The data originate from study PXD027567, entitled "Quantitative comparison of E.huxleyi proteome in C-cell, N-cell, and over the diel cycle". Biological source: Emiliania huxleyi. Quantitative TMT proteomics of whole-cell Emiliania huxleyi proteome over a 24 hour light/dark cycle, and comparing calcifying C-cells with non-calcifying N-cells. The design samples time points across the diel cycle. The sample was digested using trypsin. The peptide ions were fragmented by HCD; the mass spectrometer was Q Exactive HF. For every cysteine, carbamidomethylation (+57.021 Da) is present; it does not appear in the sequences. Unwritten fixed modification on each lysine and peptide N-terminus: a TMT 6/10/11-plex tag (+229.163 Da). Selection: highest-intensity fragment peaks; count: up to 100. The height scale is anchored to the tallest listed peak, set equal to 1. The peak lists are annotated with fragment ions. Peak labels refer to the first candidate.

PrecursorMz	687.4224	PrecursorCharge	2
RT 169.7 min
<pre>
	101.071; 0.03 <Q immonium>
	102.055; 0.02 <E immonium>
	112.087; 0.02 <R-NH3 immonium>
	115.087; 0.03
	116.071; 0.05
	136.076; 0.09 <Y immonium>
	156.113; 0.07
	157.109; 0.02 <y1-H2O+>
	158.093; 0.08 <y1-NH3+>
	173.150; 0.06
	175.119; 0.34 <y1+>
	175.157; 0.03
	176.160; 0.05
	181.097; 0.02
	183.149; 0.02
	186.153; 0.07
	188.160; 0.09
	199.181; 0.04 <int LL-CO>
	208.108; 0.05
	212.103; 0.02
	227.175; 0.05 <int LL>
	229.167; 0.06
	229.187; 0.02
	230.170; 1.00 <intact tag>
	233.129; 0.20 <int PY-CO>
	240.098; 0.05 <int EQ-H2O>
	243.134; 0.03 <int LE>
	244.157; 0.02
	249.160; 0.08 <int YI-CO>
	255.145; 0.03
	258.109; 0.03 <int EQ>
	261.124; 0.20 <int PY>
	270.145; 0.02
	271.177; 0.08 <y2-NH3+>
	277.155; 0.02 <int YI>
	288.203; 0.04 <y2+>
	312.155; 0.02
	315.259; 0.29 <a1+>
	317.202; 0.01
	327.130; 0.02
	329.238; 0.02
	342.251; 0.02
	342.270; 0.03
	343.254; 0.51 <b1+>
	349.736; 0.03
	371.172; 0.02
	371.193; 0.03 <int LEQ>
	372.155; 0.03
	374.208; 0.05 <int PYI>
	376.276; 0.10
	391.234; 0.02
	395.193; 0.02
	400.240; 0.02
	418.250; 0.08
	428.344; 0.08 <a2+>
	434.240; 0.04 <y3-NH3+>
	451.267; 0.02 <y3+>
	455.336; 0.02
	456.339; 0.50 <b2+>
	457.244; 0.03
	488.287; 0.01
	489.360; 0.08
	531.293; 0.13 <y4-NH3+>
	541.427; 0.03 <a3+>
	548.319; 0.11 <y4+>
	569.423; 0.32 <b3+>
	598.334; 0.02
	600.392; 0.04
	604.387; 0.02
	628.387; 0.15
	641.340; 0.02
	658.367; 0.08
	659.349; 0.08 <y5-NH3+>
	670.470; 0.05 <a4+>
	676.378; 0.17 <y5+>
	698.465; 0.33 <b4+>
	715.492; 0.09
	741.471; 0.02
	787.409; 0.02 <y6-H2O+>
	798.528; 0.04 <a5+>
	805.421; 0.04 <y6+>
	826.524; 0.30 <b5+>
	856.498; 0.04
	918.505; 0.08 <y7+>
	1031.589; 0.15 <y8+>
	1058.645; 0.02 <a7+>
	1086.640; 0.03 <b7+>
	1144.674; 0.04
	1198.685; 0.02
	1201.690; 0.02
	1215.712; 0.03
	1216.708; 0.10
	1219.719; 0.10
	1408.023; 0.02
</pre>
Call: LLLEQPYIR - 99%
Calculated mass: 1372.8281 Da
Precursor mass error: +1.5 ppm
Matched intensity: 74%
Cleavages seen: 8 of 8
Protein match: Elongation factor Ts, mitochondrial (EMIHUDRAFT_439791, R1FWF4)
Measured neutral mass: 1372.830 Da
Stretches of unproven order: none